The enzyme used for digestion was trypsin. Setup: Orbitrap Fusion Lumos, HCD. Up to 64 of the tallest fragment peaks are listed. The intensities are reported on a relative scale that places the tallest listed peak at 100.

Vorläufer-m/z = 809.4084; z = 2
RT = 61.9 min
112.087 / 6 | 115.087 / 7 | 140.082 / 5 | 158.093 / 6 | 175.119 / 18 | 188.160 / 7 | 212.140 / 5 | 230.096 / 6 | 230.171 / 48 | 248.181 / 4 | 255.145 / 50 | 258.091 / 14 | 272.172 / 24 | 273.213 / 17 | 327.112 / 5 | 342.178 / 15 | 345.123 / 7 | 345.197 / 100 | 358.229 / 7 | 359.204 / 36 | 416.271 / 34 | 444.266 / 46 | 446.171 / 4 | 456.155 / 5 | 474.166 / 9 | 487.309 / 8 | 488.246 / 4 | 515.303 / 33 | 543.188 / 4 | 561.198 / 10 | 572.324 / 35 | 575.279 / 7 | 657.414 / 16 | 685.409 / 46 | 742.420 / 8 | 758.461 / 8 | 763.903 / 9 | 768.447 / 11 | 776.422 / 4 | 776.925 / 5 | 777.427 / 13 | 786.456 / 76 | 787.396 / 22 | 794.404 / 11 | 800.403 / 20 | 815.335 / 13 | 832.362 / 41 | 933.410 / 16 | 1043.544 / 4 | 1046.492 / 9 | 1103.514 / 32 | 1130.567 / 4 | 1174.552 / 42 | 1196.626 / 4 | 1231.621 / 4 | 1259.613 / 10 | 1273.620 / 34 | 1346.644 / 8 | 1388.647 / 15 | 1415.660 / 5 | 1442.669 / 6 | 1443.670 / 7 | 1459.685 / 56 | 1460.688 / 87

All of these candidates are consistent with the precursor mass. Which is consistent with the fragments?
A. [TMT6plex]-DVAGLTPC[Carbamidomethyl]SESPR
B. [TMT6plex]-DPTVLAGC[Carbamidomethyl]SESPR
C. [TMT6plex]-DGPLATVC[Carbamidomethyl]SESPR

Answer: A
Matching b and y ions: 21 for A, 12 for B and 12 for C.

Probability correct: 0.99
Ions assigned: 345.197 -> b1+, 786.456 -> b6+, 255.145 -> y2-NH3+, 230.171 -> tag ion, 444.266 -> b2+, 685.409 -> b5+, 1174.552 -> y11+, 832.362 -> y7+, 359.204 -> y3+, 572.324 -> b4+, 416.271 -> a2+, 1273.620 -> y12+, 515.303 -> b3+, 1103.514 -> y10+, 272.172 -> y2+, 800.403 -> precursor-H2O++, 175.119 -> y1+, 933.410 -> y8+, 657.414 -> a5+, 342.178 -> y3-NH3+, 258.091 -> internal-PC[Carbamidomethyl], 815.335 -> y7-NH3+, 768.447 -> b6-H2O+, 1259.613 -> b10+, 561.198 -> internal-PC[Carbamidomethyl]SES, 474.166 -> internal-PC[Carbamidomethyl]SE, 1046.492 -> y9+, 1346.644 -> b11+, 758.461 -> a6+, 487.309 -> a3+, 345.123 -> internal-PC[Carbamidomethyl]S, 575.279 -> y5+, 230.096 -> internal-PC[Carbamidomethyl]-CO, 112.087 -> imm(R-NH3), 158.093 -> y1-NH3+, 327.112 -> internal-PC[Carbamidomethyl]S-H2O, 1231.621 -> a10+, 488.246 -> y4+, 1130.567 -> b9+, 1043.544 -> b8+, 446.171 -> internal-TPC[Carbamidomethyl]S